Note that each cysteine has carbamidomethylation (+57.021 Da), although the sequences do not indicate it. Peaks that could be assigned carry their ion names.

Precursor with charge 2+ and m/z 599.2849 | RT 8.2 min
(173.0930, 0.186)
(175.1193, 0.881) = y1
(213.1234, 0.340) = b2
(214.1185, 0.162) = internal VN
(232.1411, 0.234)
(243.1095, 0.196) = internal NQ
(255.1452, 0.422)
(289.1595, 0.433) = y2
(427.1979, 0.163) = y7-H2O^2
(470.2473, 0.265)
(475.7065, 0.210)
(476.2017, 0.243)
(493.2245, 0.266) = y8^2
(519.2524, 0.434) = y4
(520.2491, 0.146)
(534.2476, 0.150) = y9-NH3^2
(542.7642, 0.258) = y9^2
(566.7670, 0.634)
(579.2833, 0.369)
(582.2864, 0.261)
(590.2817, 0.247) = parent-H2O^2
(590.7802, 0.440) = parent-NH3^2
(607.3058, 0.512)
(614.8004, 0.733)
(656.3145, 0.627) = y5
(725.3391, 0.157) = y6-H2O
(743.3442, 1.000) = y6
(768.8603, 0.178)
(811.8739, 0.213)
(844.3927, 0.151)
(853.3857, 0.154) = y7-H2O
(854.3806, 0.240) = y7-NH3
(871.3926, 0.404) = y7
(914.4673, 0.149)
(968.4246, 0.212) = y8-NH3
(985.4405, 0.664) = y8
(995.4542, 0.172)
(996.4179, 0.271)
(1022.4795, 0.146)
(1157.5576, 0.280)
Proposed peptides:
* [+42.0106]-AVNQSHTENR (high)
Elemental formula: C47H76N18O19
Explained intensity: 56%
Order not fixed by the main ion series: T7-E8

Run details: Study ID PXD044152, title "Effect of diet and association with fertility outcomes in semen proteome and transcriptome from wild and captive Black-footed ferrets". The analysed material came from Mustela nigripes. Semen from wild and captive black-footed ferrets kept on different diets (wild prairie dog diet, control horsemeat diet, vitamin E supplemented diet, carcass diet) was profiled by proteomics and transcriptomics to explore links between diet, captivity and fertility. For proteomics, semen from animals of the same diet group was pooled because protein amounts were small. Conditions of this sample: material: semen (pooled by diet group); method: C18 nanoLC 60 min, Orbitrap Exploris 480, data-dependent acquisition. Cleavage enzyme: trypsin.